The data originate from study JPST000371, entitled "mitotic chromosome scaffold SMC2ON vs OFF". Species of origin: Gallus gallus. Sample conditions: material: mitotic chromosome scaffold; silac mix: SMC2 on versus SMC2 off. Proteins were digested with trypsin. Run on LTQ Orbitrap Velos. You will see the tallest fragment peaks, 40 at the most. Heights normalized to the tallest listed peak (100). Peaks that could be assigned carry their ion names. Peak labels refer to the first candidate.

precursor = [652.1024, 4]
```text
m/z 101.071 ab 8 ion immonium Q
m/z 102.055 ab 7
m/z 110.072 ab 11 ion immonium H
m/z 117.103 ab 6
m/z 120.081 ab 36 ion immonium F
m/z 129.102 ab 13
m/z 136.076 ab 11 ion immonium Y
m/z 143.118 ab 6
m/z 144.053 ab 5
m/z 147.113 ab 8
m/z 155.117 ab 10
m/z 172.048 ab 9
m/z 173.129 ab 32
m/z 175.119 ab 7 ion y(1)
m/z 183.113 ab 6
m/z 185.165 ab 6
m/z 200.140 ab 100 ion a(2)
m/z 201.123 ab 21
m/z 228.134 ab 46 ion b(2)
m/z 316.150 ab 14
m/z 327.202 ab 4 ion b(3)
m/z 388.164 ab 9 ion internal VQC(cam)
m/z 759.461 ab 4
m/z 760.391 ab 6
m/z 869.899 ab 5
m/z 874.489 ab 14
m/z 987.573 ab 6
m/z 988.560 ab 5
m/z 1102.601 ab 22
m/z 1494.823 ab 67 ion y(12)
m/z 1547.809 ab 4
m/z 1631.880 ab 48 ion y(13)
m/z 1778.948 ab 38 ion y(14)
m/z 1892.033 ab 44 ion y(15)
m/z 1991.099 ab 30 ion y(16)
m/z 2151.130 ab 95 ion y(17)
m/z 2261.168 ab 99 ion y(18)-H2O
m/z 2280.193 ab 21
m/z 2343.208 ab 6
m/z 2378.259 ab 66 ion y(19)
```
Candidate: (cam)-GLVQC(cam)VLFHPIRPYFFVATQR
Assignment confidence: 35%